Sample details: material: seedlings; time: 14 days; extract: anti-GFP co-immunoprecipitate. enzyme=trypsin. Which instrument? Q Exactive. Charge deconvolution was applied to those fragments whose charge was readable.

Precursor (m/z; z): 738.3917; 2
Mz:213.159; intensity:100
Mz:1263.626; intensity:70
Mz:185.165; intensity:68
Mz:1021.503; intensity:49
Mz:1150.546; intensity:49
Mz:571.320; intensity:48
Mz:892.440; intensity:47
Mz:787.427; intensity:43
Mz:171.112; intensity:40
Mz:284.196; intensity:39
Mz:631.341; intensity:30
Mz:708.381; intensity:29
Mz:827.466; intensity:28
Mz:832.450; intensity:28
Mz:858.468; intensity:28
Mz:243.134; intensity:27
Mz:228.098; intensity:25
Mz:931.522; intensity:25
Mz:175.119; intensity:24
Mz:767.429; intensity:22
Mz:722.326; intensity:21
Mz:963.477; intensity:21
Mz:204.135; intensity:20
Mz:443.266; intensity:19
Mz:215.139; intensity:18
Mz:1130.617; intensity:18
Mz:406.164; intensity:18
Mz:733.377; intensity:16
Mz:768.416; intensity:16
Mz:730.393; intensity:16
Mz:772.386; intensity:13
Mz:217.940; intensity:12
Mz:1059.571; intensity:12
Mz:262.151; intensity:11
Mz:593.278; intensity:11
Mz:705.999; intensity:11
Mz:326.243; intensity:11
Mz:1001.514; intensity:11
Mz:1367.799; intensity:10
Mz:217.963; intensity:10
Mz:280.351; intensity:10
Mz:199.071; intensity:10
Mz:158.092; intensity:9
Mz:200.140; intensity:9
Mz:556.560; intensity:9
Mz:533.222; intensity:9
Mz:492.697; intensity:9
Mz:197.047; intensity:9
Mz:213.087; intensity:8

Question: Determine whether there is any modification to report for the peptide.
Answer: Yes: dioxidation on M5.

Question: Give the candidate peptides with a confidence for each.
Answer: IVLEM(diox)AGVENALGK (prob. 0.90)

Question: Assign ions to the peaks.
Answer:
ion	m/z
y2	204.135
y6	631.341
y8	787.427
y9	858.468
y10	1021.503
y11	1150.546
y12	1263.626
b2	213.159
b3	326.243
a2	185.165
int(LEM(diox))	406.164

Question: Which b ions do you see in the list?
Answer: b2 and b3.

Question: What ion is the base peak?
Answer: m/z 213.159 is due to b2, that is, the first 2 residues (IV), charge 1+.